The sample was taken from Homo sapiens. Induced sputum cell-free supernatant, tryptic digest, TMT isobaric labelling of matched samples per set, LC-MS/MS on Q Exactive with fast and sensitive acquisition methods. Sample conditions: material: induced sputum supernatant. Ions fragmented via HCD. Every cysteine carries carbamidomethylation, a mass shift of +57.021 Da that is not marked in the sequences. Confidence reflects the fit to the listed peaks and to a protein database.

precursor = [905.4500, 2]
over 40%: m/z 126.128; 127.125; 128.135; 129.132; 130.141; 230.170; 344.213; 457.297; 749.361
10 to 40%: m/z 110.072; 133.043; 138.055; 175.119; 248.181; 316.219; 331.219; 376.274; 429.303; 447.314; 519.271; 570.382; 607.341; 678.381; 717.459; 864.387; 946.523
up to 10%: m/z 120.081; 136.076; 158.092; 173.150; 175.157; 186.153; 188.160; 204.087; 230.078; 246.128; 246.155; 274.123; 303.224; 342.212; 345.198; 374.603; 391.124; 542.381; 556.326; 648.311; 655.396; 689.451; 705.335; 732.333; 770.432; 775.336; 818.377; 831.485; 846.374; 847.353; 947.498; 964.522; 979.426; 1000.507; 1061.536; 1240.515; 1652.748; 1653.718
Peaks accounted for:
  175.119 y1
  246.155 y2
  519.271 y4
  648.311 y5
  749.361 y6
  864.387 y7
  979.426 y8
  1240.515 y10
  831.485 b7
  1061.536 b9
  818.377 b14^2
  158.092 y1-NH3
  342.212 y3-NH3
  732.333 y6-NH3
  846.374 y7-H2O
  847.353 y7-NH3
  120.081 immonium F
  133.043 immonium C(cam)
Call: TKNLLFNDN(deam)TECLAR (95%)
Mods: deamidation on N9 | Chemical formula: C76H124N22O27S | Calculated mass: 1808.8727 Da | Mass error: +7.0 ppm | Protein match: Lactotransferrin (LTF, P02788) | Neutral mass: 1808.885 Da